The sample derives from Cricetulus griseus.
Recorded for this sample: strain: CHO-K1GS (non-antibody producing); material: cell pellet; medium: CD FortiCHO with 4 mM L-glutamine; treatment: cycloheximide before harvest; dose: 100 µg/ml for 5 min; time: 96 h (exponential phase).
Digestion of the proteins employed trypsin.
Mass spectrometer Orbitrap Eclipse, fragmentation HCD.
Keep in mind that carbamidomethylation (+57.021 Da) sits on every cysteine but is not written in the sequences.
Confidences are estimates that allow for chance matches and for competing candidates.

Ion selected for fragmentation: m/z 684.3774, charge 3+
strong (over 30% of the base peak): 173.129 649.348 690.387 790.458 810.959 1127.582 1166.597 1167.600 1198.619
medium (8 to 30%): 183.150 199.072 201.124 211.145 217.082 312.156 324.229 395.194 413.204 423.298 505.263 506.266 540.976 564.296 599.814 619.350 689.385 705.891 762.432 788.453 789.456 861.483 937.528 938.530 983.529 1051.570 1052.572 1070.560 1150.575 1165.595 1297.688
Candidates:
1. ESLTPLIVAGSGGHTTEILR [0.99]
PTMs: none
Intensity explained: 59%
Cleavages seen: 10 of 19
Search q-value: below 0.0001
Peak annotations: 173.129 (SL-CO internal), 183.150 (PL-CO internal), 199.072 (b2-H2O), 201.124 (SL internal), 211.145 (PL internal), 217.082 (b2), 312.156 (b3-H2O), 324.229 (PLI internal), 413.204 (b4-H2O), 423.298 (PLIV internal), 564.296 (y11++), 599.814 (y12++), 649.348 (y13++), 705.891 (y14++), 762.432 (y15++), 810.959 (y16++), 861.483 (y17++), 983.529 (y9), 1070.560 (y10), 1127.582 (y11), 1198.619 (y12), 1297.688 (y13)